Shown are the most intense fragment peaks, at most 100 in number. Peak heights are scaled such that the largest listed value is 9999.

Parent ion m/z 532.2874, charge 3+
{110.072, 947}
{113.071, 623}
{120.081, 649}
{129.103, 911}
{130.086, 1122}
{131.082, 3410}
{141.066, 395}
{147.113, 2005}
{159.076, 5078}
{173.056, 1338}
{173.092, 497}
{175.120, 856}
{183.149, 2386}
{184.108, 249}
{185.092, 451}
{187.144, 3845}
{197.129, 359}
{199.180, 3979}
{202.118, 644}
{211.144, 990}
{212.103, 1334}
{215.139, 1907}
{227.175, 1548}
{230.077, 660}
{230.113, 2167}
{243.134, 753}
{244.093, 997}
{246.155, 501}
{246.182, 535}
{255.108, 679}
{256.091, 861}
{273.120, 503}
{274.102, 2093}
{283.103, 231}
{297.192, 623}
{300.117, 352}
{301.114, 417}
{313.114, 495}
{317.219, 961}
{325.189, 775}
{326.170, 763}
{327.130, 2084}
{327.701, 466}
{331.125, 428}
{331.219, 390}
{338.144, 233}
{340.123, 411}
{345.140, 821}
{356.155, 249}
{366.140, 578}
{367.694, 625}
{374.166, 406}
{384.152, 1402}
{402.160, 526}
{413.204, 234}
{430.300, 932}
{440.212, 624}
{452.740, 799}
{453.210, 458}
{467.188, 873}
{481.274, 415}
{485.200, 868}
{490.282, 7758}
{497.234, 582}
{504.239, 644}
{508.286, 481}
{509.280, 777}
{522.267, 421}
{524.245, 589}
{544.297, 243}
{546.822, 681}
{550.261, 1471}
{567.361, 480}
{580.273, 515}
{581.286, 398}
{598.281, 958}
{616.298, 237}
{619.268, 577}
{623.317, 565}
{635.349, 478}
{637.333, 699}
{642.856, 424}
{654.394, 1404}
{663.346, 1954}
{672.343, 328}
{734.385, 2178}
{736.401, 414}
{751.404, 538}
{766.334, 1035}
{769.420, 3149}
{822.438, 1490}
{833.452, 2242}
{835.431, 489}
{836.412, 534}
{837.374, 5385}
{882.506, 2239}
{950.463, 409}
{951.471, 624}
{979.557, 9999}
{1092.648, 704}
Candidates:
* TGDGATLPLDSHIAVK, 0.99
PTMs: none; Molecular formula: C69H115N19O24; Monoisotopic mass: 1593.8362 Da; Matched intensity: 64%; Cleavages seen: 14 of 15; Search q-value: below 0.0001
Assigned peaks:
* 110.072 = immonium H
* 129.103 = y1-H2O
* 130.086 = y1-NH3
* 131.082 = a2
* 141.066 = b2-H2O
* 147.113 = y1
* 159.076 = b2
* 173.056 = internal GD
* 173.092 = internal AT
* 183.149 = internal LP-CO
* 187.144 = internal TL-CO
* 197.129 = internal TL-H2O
* 211.144 = internal LP
* 212.103 = internal GAT-H2O
* 215.139 = internal TL
* 230.077 = internal GDG
* 230.113 = internal GAT
* 244.093 = internal DGA
* 246.182 = y2
* 256.091 = b3-H2O
* 274.102 = b3
* 301.114 = internal GDGA
* 313.114 = b4-H2O
* 317.219 = y3
* 326.170 = internal PLD
* 327.701 = y6^2+
* 331.125 = b4
* 340.123 = internal DSH
* 345.140 = internal DGAT
* 374.166 = a5
* 384.152 = b5-H2O
* 402.160 = b5
* 413.204 = internal PLDS
* 430.300 = y4
* 453.210 = internal LDSH
* 481.274 = y9-H2O^2+
* 485.200 = b6-H2O
* 490.282 = y9^2+
* 546.822 = y10^2+
* 550.261 = internal PLDSH
* 567.361 = y5
* 598.281 = b7-H2O
* 616.298 = b7
* 654.394 = y6
* 663.346 = internal PLDSHI
* 751.404 = y7-H2O
* 769.420 = y7
* 882.506 = y8
* 979.557 = y9
* 1092.648 = y10
Further peaks fit a co-eluting peptide: IIAFDEEAR, 2+, precursor 532.27. Ions: y1 175.120, b2 227.175, y2 246.155, y4 504.239, y5 619.268, y6 766.334, y7 837.374, y8 950.463

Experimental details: Species sampled: Frankia alni ACN14a. Sample conditions: strain: ACN14a. Protease for the digest: trypsin. Run on Q Exactive.